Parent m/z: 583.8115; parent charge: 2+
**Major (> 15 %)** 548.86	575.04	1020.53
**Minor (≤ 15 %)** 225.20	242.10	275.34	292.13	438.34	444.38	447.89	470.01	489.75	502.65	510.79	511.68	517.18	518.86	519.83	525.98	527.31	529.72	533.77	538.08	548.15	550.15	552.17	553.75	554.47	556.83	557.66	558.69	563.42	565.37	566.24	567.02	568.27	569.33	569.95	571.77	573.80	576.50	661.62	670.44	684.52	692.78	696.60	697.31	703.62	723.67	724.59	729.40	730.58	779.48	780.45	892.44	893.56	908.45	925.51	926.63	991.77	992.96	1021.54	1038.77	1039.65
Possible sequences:
1. IQSDREYKK, probability 0.50
2. LQSDREYKK, probability 0.50
Marked peaks (first sequence): y3 +YKK 438.34, y7 925.51, y8²⁺ +Q 527.31, b4 444.38, b6 +RE 729.40, b7 +Y 892.44, b8 +K 1020.53, y7-NH3 908.45, p-H2O²⁺ 575.04, b6 iso1 730.58, b7 iso1 893.56, y7 iso1 926.63, b8 iso1 1021.54

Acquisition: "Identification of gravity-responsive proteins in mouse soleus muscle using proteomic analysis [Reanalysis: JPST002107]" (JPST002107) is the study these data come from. This one is from Mus musculus. Proteins were digested with trypsin. How were the spectra acquired? On LTQ Orbitrap Elite, using CID. Fragment tolerance: 0.5 m/z.